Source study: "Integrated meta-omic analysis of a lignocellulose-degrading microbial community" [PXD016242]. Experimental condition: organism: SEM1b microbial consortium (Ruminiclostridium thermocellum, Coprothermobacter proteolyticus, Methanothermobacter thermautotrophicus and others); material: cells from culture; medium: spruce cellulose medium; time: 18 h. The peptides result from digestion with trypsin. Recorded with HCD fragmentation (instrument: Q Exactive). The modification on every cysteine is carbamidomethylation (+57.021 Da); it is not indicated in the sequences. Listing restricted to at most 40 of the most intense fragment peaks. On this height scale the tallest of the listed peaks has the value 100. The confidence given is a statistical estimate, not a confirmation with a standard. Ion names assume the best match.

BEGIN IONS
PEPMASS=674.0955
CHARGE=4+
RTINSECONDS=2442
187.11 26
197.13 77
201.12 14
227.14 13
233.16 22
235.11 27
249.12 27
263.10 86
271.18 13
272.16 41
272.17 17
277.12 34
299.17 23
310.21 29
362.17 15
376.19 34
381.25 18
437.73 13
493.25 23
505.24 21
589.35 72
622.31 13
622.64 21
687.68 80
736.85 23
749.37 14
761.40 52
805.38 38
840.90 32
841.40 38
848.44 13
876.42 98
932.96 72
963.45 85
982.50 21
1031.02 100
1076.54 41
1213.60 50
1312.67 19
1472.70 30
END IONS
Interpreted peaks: y5 at 589.35; y7 at 761.40; y8 at 876.42; y9 at 963.45; y10 at 1076.54; y11 at 1213.60; y12 at 1312.67; y13 at 1472.70; y13(2+) at 736.85; y14(2+) at 805.38; y15(2+) at 840.90; y17(2+) at 932.96; y17(3+) at 622.31; y18(2+) at 982.50; y19(2+) at 1031.02; y19(3+) at 687.68; b3 at 272.16; y2-NH3 at 271.18; VP internal at 197.13; LS internal at 201.12; FD-CO internal at 235.11; FD internal at 263.10; PVI internal at 310.21; FDV internal at 362.17; IFD internal at 376.19; PVIA internal at 381.25; y17(3+) 13C at 622.64; y15(2+) 13C at 841.40
Peptide call: TGIFDVPVIAAHCVHLSDGDMGIIR [firm]
Modifications: only the fixed ones | Molecular formula: C118H189N33O35S2 | Monoisotopic mass: 2692.3465 Da | Explained intensity: 83% | Bond coverage: 14 of 24 | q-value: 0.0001 | Source protein: 5-methylthioadenosine/S-adenosylhomocysteine deaminase (mtaD, A3DEQ2) | Residues: 238-262 | Precursor neutral mass: 2692.353 Da